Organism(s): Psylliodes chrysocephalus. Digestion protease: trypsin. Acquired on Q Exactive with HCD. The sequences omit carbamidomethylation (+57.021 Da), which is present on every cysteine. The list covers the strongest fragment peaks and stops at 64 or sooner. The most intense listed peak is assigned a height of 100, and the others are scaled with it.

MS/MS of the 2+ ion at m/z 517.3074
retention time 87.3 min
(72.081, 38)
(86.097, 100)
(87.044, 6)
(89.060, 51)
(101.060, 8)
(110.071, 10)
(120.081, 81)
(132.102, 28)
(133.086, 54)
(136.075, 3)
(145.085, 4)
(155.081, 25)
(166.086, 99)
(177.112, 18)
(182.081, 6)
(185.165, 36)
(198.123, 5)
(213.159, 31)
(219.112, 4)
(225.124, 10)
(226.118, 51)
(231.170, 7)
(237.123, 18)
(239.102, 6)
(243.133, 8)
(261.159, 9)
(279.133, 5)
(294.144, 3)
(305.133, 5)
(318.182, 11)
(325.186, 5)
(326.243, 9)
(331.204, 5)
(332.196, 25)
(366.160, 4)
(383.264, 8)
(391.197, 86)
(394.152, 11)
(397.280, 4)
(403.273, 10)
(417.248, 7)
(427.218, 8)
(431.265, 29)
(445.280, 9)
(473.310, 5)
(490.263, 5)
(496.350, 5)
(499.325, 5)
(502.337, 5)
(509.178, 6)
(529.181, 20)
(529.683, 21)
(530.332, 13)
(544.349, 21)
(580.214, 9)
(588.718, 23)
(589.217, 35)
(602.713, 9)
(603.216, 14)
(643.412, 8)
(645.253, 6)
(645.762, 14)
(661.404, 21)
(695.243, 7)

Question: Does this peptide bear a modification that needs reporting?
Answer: No modifications to list.

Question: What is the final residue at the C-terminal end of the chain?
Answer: F = phenylalanine.

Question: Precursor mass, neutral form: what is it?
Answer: Multiplying (m/z − 1.00728) by 2 gives a neutral mass of 1032.600 Da.

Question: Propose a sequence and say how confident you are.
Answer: VILFAVPGAF
Confidence: 99%
Next best: none

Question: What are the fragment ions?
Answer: 166.086 -> y1+ +F | 237.123 -> y2+ +A | 294.144 -> y3+ +G | 391.197 -> y4+ +P | 490.263 -> y5+ +V | 213.159 -> b2+ +VI | 326.243 -> b3+ +L | 473.310 -> b4+ +F | 544.349 -> b5+ +A | 643.412 -> b6+ +V | 219.112 -> y2-H2O+ | 185.165 -> a2+ | 155.081 -> int. PG | 226.118 -> int. PGA | 261.159 -> int. LF | 318.182 -> int. FAV | 325.186 -> int. AVPG | 332.196 -> int. LFA | 431.265 -> int. LFAV | 445.280 -> int. ILFA | 72.081 -> immonium V | 86.097 -> immonium L/I | 120.081 -> immonium F

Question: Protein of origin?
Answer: Peroxiredoxin-5 (PSYICH_LOCUS14510, A0A9P0D5G5), residues 65 to 74.

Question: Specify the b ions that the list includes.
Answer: b2, b3, b4, b5 and b6.

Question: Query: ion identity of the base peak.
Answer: Ion immonium L/I is the peak at m/z 86.097: the immonium ion of leucine or isoleucine.

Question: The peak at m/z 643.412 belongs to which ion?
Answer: m/z 643.412 is labelled b6+, which refers to the first 6 residues (VILFAV), charge 1+.